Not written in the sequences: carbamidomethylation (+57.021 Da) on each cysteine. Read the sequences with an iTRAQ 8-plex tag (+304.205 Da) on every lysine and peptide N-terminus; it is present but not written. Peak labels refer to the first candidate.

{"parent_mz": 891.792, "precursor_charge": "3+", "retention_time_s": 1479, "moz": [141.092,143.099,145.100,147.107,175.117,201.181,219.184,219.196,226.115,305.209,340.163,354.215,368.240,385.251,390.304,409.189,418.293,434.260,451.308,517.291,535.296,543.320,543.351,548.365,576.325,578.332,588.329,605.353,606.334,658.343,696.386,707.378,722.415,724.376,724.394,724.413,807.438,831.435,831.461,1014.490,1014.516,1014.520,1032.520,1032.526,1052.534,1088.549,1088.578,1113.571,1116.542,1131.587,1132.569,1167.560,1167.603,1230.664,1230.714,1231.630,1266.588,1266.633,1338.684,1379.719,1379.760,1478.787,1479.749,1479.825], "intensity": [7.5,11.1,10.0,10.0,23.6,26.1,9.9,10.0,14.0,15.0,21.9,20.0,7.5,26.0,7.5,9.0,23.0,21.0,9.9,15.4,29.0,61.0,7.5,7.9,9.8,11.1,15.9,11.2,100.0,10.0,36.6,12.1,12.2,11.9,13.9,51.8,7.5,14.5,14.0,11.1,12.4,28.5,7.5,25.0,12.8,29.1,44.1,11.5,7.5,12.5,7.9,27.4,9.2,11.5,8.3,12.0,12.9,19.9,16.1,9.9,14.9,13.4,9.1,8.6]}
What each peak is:
| m/z | ion |
|---|---|
| 175.12 | y1 +R |
| 385.25 | y3 +PL |
| 724.41 | y6 +PNQ |
| 1116.54 | y9 +M[Oxidation]NM |
| 434.26 | b1 +E |
| 535.30 | b2 +T |
| 606.33 | b3 +A |
| 831.46 | b5 +PQ |
| 1032.53 | b7 +NS |
| 1131.59 | b8 +V |
| 1230.66 | b9 +V |
| 707.38 | y6-NH3 |
| 1052.53 | y9-CH4SO |
| 1167.56 | y10-CH4SO |
| 1266.63 | y11-CH4SO |
| 1478.79 | y13-CH4SO |
| 517.29 | b2-H2O |
| 588.33 | b3-H2O |
| 1014.52 | b7-H2O |
| 1113.57 | b8-H2O |
| 340.16 | internal PQN |
Candidate: ETAPQNSVVIVDM[Oxidation]NMPNQPLR
Reliability: 65%
Also possible: ETAPQNSVVIVDMNM[Oxidation]PNQPLR 30%
The doubt is over which residue is modified.
Precursor neutral mass: 2672.354 Da

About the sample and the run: The origin of the sample is Arachis hypogaea. Experimental condition: run type: fraction series; material: shell; extract: high-pH reversed-phase peptide fraction; itraq channels: mixed treatment conditions. Proteolysis: trypsin. Recorded on TripleTOF 5600.